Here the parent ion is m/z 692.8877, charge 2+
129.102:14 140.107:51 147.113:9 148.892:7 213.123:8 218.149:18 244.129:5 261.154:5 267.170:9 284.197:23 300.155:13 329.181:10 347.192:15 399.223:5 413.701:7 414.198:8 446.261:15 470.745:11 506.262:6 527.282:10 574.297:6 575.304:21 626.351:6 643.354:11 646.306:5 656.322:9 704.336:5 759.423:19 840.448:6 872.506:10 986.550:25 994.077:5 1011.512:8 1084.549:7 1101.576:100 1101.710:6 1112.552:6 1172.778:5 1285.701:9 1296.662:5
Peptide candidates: {"VK(prop)DNLK(prop)EVEAK": 0.90}
Elemental formula: C61H105N15O21 | Calculated monoisotopic mass: 1383.7609 Da | Bonds covered: 10 of 10 | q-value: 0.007 | Precursor neutral mass: 1383.761 Da
Marked peaks: 129.102 -> y1-H2O, 147.113 -> y1, 218.149 -> y2, 267.170 -> b2-NH3, 284.197 -> b2, 300.155 -> int. K(prop)D, 329.181 -> y3-H2O, 347.192 -> y3, 399.223 -> b3, 414.198 -> int. K(prop)DN, 446.261 -> y4, 527.282 -> int. K(prop)DNL, 575.304 -> y5, 626.351 -> b5, 643.354 -> y10++, 759.423 -> y6, 872.506 -> y7, 986.550 -> y8, 1084.549 -> y9-NH3, 1101.576 -> y9, 1285.701 -> y10

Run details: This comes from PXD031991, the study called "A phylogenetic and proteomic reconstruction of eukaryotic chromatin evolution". Conditions of this sample: organism: Acanthamoeba castellanii; extract: acid-extracted histones. The sample was digested using trypsin. The instrument was Orbitrap Fusion Lumos, and the fragmentation method was HCD.